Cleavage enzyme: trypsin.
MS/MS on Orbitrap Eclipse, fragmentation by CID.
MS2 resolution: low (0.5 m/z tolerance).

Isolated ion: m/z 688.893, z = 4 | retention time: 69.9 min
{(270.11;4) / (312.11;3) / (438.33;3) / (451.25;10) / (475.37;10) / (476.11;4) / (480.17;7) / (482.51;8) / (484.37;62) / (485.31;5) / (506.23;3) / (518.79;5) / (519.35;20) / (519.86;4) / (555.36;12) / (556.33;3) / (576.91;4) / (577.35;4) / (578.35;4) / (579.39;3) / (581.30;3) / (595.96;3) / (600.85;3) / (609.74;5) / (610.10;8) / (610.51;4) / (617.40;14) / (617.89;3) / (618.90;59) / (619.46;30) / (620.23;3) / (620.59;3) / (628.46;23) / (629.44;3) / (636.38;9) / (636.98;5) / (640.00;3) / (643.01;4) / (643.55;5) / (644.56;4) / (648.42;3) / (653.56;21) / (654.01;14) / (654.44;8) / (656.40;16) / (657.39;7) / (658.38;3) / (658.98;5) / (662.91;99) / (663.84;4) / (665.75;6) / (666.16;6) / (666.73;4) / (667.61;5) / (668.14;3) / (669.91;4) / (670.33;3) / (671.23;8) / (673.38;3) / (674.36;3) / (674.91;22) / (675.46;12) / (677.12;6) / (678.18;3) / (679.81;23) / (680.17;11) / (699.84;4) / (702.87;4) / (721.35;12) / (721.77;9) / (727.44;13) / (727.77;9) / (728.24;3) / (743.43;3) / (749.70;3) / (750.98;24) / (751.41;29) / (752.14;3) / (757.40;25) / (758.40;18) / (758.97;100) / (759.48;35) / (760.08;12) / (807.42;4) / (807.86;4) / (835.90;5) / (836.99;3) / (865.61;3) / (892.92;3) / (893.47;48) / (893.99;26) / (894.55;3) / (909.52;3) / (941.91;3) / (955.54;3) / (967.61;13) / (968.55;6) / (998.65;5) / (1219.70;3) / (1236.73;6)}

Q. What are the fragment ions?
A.
m/z 484.37: y4
m/z 555.36: y5 +A
m/z 656.40: y6 +T
m/z 757.40: y7 +T
m/z 967.61: y9 +PL
m/z 1236.73: y12 +PGD
m/z 618.90: y12^2
m/z 702.87: y14^2 +PA
m/z 519.35: b4^2
m/z 617.40: b6^2 +PV
m/z 674.91: b7^2 +D
m/z 758.97: b9^2 +PA
m/z 807.42: b10^2 +P
m/z 893.47: b12^2 +GD
m/z 998.65: b14^2 +PL
m/z 751.41: y15-18^2
m/z 577.35: a3
m/z 485.31: y4 13C
m/z 556.33: y5 13C
m/z 657.39: y6 13C
m/z 968.55: y9 13C

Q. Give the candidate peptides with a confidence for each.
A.
* [TMTpro]-EGNK[TMTpro]PVDPAPGDPLTTAPVIR | firm